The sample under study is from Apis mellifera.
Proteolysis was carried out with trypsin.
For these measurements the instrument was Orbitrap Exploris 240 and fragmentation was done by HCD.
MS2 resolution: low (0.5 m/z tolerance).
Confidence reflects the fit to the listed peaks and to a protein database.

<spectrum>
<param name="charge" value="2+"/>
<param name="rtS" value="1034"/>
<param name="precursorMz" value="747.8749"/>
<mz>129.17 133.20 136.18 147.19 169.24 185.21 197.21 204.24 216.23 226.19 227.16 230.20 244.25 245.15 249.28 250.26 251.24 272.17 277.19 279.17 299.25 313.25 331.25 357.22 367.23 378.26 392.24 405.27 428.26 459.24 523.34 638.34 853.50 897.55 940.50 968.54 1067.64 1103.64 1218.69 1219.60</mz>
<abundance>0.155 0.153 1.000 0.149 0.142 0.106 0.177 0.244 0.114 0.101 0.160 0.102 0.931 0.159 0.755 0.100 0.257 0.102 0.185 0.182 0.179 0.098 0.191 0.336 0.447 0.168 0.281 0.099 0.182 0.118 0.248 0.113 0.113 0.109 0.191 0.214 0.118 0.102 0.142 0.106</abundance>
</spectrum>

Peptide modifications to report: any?
No.

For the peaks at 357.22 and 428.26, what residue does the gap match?
Between the peaks lies a gap of 71.04, matching alanine (A), for which the residue mass is 71.04.

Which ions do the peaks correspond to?
147.19	y_1
244.25	y_2
331.25	y_3
459.24	y_4
897.55	y_8
968.54	y_9
1067.64	y_10
357.22	b_3
428.26	b_4
129.17	y_1-H2O
313.25	y_3-H2O
216.23	a_2
226.19	b_2-H2O or y_2-H2O
227.16	b_2-NH3 or y_2-NH3
136.18	Imm-Y

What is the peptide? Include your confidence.
DQLAVASTSYQSPK
ID confidence: secure, 98%

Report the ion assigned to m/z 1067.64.
m/z 1067.64 is y_10: the last 10 residues (VASTSYQSPK), charge 1+.

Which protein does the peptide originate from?
hydroxyisourate hydrolase (LOC409534, A0A7M7INY9), residues 414 to 427.

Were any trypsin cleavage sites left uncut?
Missed cleavages: none.

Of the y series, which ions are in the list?
y1, y2, y3, y4, y8, y9 and y10.